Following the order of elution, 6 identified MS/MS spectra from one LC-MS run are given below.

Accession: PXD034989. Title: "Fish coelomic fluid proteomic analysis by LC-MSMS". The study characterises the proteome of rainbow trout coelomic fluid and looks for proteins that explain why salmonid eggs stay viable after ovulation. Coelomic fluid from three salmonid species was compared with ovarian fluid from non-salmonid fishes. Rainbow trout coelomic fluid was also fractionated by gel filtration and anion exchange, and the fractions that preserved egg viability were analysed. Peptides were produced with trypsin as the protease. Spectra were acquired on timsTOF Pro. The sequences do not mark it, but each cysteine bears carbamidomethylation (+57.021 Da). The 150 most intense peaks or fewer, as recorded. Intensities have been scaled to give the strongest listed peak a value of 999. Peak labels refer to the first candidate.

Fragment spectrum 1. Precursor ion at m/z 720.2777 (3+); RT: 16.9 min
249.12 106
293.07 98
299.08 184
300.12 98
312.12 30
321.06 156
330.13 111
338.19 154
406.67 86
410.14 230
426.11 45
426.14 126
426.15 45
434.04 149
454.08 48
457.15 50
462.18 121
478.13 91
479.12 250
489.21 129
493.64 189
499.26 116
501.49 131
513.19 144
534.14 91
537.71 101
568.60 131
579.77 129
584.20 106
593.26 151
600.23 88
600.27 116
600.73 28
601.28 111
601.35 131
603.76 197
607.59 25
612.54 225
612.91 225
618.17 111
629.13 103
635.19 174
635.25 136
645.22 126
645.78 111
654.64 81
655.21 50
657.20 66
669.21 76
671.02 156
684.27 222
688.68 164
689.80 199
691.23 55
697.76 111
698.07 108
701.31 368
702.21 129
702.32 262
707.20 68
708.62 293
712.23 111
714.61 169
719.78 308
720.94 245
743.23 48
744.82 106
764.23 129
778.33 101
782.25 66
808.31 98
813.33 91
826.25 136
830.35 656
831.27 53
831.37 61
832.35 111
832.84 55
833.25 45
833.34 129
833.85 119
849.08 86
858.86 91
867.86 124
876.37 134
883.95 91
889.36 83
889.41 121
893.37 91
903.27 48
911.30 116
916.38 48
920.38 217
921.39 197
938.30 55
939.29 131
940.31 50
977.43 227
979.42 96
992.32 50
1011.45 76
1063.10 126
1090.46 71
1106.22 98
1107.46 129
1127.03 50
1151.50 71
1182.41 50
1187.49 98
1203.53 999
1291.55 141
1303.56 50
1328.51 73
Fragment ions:
ion	m/z
y4	600.27
y5 +T	701.31
y6 +E	830.35
y7 +F	977.43
y7^2	489.21
y9 +PE	1203.53
y10^2 +S	645.78
y14^2	832.84
y15^2 +S	876.37
b2 +CC	321.06
b7	782.25
b11	1182.41
y6-NH3	813.33
y6-H2O^2	406.67
y9-H2O^2	593.26
y12-H2O^2	744.82
y15-NH3^2	867.86
b5-H2O	534.14
b6-H2O	635.19
b7-H2O	764.23
b9-H2O	938.30
a2	293.07
precursor-NH3^3	714.61
internal CQH	426.15
y5 M+1	702.32
Sequences that fit:
1. CCSSGTESSPEFETCQHR | confident
Residues whose order the peaks leave open: G5-E7, P10-E11, C15-R18

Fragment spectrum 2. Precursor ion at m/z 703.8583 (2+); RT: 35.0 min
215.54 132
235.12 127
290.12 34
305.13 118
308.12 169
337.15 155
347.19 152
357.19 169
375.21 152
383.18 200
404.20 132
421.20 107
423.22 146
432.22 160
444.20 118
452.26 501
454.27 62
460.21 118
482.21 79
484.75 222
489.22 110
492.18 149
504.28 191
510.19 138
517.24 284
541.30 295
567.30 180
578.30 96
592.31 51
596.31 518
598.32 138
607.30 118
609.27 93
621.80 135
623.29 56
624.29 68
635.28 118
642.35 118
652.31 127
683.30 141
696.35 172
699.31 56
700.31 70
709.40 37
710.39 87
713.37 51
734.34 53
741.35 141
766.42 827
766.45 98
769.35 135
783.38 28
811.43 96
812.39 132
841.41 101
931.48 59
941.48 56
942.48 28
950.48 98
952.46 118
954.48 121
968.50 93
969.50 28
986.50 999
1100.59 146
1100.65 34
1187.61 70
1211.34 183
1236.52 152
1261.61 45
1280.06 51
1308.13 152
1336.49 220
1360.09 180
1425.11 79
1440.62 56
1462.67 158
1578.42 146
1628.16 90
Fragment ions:
ion	m/z
y4	452.26
y6 +GS	596.31
y7 +I	709.40
y8 +G	766.42
y10 +GY	986.50
b3 +GYS	308.12
b4 +I	421.20
y6-H2O	578.30
y10-H2O	968.50
y10-H2O^2	484.75
b3-H2O	290.12
b5-H2O	460.21
b6-H2O	623.29
b13-H2O^2	621.80
y10-H2O M+1	969.50
Sequences that fit:
1. GYSIGYGIGSPHAK | probable
Residues whose order the peaks leave open: G1-S3, G5-Y6, G9-S10, P11-K14

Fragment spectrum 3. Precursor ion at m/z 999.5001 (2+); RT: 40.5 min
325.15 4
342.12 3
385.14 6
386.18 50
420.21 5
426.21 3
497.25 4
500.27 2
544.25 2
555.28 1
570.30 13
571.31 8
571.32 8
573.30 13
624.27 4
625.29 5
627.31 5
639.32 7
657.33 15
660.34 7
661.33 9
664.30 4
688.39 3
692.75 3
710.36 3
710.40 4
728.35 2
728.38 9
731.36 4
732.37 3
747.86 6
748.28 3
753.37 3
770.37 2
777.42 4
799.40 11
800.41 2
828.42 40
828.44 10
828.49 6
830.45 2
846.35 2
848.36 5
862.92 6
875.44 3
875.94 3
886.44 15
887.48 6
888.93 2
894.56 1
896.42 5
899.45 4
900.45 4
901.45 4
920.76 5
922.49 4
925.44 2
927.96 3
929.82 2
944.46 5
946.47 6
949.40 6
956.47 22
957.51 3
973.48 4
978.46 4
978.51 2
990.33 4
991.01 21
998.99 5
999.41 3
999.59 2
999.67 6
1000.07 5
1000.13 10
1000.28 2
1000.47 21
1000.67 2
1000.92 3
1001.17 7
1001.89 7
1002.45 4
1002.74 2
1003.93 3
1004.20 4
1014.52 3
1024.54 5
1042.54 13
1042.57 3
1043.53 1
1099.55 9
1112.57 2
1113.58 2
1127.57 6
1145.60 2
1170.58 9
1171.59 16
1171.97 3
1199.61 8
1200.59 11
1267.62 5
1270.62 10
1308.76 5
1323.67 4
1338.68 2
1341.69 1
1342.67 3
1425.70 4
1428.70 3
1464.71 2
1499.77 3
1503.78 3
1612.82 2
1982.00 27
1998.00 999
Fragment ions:
ion	m/z
y7	573.30
y8 +S	660.34
y9 +A	731.36
y10 +P	828.42
y11 +A	899.45
y12 +G	956.47
y14 +GV	1112.57
y15 +S	1199.61
y16 +A	1270.62
y17 +A	1341.69
y18 +S	1428.70
y20 +LA	1612.82
y21^2 +H	875.44
b3 +TFH	386.18
b5 +LA	570.30
b6 +S	657.33
b7 +A	728.38
b8 +A	799.40
b9 +S	886.44
b11 +GV	1042.54
b12 +G	1099.55
b13 +A	1170.58
b14 +P	1267.62
b15 +A	1338.68
b16 +S	1425.70
y7-H2O	555.28
y16-NH3^2	627.31
y17-H2O	1323.67
b6-H2O	639.32
b7-H2O	710.36
b10-H2O	925.44
b17-H2O	1464.71
b21-H2O^2	888.93
precursor	1998.00
b5 M+1	571.31
y9 M+1	732.37
b8 M+1	800.41
y11 M+1	900.45
y11 M+2	901.45
b11 M+1	1043.53
y14 M+1	1113.58
Sequences that fit:
1. TFHLASAASGVGAPASGPGSAGK | probable
Residues whose order the peaks leave open: T1-F2, L4-A5, G10-V11, G17-K23

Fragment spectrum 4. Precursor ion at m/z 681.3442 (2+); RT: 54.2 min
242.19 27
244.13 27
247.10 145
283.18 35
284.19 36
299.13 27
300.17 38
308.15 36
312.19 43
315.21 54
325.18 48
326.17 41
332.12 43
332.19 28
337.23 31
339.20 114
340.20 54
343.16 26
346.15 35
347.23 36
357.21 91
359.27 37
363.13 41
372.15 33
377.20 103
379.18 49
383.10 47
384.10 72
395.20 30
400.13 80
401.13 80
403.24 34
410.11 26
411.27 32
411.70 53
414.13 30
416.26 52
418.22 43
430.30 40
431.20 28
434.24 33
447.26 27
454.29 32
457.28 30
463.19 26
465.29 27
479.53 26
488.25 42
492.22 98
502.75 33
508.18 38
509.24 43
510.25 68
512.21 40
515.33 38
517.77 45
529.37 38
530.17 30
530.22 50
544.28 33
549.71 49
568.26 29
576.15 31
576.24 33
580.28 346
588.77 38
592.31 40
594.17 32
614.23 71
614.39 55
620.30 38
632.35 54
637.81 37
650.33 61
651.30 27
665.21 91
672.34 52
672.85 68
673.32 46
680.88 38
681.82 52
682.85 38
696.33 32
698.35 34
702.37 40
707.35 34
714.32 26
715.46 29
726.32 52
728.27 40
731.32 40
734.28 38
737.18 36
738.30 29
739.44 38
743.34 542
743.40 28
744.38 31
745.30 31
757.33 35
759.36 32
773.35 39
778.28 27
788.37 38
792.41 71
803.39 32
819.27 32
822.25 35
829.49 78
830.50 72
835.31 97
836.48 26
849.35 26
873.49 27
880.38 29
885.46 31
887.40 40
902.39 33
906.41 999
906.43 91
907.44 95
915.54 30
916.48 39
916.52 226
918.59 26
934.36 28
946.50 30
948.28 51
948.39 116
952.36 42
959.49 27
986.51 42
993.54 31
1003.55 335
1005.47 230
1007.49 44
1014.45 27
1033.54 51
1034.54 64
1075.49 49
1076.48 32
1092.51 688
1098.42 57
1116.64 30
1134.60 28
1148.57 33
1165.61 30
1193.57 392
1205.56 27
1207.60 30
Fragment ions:
ion	m/z
y3 +YGR	395.20
y4 +N	509.24
y5 +A	580.28
y6 +Y	743.34
y7 +Y	906.41
y8 +V	1005.47
y9 +S	1092.51
b4	357.21
y4-NH3	492.22
y6-NH3	726.32
y9-NH3	1075.49
a3	242.19
precursor-H2O^2	672.34
internal YYAN	512.21
Sequences that fit:
1. GVISVYYANYGR | confident
Residues whose order the peaks leave open: G1-I3, Y10-R12

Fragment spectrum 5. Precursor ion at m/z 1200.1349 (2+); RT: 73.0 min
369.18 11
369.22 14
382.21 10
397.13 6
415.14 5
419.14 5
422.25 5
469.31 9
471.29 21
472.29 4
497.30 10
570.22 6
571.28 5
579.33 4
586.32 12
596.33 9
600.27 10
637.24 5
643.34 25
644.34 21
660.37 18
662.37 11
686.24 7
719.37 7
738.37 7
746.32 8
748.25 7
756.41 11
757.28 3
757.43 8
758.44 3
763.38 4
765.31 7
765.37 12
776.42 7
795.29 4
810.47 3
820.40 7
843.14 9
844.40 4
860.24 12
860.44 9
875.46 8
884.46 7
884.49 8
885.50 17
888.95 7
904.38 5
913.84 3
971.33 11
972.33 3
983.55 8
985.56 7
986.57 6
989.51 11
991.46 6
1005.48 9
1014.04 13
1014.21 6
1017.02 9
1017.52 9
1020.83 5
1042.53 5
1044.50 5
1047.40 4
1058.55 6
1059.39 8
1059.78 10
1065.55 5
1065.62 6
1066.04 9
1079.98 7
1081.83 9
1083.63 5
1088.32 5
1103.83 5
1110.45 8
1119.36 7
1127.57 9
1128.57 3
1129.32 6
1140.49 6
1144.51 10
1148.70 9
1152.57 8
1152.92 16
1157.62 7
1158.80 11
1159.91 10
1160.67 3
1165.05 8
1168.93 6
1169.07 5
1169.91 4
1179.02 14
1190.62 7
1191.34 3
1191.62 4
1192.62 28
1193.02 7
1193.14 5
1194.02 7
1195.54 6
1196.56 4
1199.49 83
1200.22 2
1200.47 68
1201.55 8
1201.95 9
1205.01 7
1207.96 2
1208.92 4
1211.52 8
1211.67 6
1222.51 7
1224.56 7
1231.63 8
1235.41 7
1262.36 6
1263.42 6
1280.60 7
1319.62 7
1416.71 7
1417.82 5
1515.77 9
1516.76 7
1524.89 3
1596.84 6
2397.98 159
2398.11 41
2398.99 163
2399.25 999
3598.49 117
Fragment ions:
ion	m/z
y4	471.29
y5 +D	586.32
y6 +G	643.34
y7 +L	756.41
y9 +VQ	983.55
b5	497.30
b6 +Y	660.37
b9 +SGA	875.46
b10 +N	989.51
b14	1416.71
b15 +V	1515.77
b11-H2O	1042.53
a5	469.31
precursor	2399.25
y4 M+1	472.29
y6 M+1	644.34
b15 M+1	1516.76
Sequences that fit:
1. IGVVQYSGANAQEVVQLGDPNIK | probable
Residues whose order the peaks leave open: I1-Q5, S7-A9, A11-V14, P20-K23

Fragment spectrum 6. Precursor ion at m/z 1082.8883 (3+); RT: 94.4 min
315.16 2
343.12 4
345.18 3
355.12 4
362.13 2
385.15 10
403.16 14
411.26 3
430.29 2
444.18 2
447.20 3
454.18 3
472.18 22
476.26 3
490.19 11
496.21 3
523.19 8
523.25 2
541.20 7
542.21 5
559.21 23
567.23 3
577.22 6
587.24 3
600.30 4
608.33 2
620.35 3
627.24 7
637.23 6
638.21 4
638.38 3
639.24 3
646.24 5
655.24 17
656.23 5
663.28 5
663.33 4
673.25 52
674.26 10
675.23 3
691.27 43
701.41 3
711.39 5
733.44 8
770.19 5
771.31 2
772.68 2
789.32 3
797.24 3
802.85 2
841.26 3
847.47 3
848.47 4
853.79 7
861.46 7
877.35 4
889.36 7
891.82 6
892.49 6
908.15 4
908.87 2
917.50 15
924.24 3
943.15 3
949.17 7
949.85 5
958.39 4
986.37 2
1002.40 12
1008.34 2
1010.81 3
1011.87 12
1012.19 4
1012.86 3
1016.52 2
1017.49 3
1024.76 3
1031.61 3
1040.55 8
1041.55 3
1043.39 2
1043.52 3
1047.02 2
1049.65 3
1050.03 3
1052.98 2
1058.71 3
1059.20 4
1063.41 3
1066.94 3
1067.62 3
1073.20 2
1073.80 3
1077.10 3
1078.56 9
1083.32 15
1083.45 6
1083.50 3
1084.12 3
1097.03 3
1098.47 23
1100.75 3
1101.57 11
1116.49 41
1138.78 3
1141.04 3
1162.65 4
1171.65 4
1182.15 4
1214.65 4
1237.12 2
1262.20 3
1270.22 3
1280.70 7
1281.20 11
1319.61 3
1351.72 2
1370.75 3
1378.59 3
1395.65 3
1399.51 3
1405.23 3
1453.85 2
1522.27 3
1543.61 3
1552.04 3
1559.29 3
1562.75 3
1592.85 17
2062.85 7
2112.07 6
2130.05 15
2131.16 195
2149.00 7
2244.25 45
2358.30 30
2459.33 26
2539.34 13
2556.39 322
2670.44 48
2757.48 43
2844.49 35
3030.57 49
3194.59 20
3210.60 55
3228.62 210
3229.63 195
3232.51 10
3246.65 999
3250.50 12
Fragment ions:
ion	m/z
y5	663.33
y9	1101.57
y10 +L	1214.65
y11 +H	1351.72
y13 +QI	1592.85
y15^2 +LQ	917.50
y18 +PTV	2131.16
y19 +L	2244.25
y20 +N	2358.30
y21 +T	2459.33
y22 +P	2556.39
y23 +N	2670.44
y24 +S	2757.48
y25 +S	2844.49
y26 +W	3030.57
b3 +ESW	403.16
b4 +S	490.19
b5 +S	577.22
b6 +N	691.27
b8 +PT	889.36
b10 +NL	1116.49
y22-NH3	2539.34
b3-H2O	385.15
b4-H2O	472.18
b5-H2O	559.21
b6-H2O	673.25
b13-H2O	1395.65
precursor	3246.65
internal LPTV	411.26
Sequences that fit:
1. ESWSSNPTNLPTVLQQIHLPIVEQSICR | probable
Residues whose order the peaks leave open: E1-S2, P11-V13, L14-Q15, Q16-I17, P20-E23, Q24-R28